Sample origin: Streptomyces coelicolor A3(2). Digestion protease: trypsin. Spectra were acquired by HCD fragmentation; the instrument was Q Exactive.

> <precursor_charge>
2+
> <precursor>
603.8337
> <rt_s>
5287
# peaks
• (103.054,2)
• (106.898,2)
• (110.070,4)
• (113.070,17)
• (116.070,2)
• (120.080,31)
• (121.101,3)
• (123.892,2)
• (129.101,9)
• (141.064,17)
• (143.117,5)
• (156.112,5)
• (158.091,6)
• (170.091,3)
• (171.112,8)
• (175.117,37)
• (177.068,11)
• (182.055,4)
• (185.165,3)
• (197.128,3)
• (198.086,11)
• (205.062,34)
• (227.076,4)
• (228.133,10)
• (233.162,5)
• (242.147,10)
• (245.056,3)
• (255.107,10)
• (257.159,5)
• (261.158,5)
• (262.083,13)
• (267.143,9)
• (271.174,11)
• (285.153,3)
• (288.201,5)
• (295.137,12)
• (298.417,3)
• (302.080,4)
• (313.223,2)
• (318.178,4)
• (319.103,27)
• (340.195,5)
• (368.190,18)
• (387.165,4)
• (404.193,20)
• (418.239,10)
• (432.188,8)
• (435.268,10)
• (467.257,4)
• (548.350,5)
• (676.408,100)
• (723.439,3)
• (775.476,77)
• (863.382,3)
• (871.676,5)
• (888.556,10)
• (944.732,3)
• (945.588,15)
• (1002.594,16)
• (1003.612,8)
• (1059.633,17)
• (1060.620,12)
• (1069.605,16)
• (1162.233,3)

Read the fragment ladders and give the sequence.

The 2+ precursor ion, m/z 603.8337, has neutral mass 1205.653 Da.

The y-ion series, read from the C-terminus, with a start of 19.018 (water plus a proton):
y1 175.117: +156.099 = R
y2 288.201: +113.084 = L/I
y3 435.268: +147.067 = F
y4 548.350: +113.082 = L/I
y ion 676.408: +128.058 = a gap consistent with Q, or A + G
y ion 775.476: +99.068 = V
y ion 888.556: +113.080 = L/I
y ion 945.588: +57.032 = G
y ion 1002.594: +57.006 = G
How far from the last y ion to MH+? 204.07 = a gap consistent with G + M(+15.99)

Beginning at a proton (1.007), read the b ions from the N-terminus:
b2 205.062: +204.055 = a gap consistent with G + M(+15.99)
b3 262.083: +57.021 = G
b4 319.103: +57.020 = G
b5 432.188: +113.085 = L/I

Sequence with mass gaps: <gap 204.055>GGLV<gap 128.058>LFLR. L is written for L/I.

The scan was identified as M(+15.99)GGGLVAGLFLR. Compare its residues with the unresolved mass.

M(+15.99)G weighs 204.057, for the gap of 204.055.
AG weighs 128.059, for the gap of 128.058.
Whole peptide: calculated 1205.659 Da, measured 1205.653.

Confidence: 99%
Assignments: immonium F (120.080), b2-CH4SO (141.064), int(GL-CO) (143.117), y1-NH3 (158.091), int(GL) (171.112), y1 (175.117), a2 (177.068), b3-CH4SO (198.086), b2 (205.062), int(GGL) (228.133), int(LF-CO) (233.162), int(AGL) (242.147), b4-CH4SO (255.107), int(LF) (261.158), b3 (262.083), y2-NH3 (271.174), int(GGGL) (285.153), y2 (288.201), int(GLF) (318.178), b4 (319.103), b5-CH4SO (368.190), a5 (404.193), y3-NH3 (418.239), b5 (432.188), y3 (435.268), b6-CH4SO (467.257), y4 (548.350), y6 (676.408), y7 (775.476), y8 (888.556), y9 (945.588), y10 (1002.594)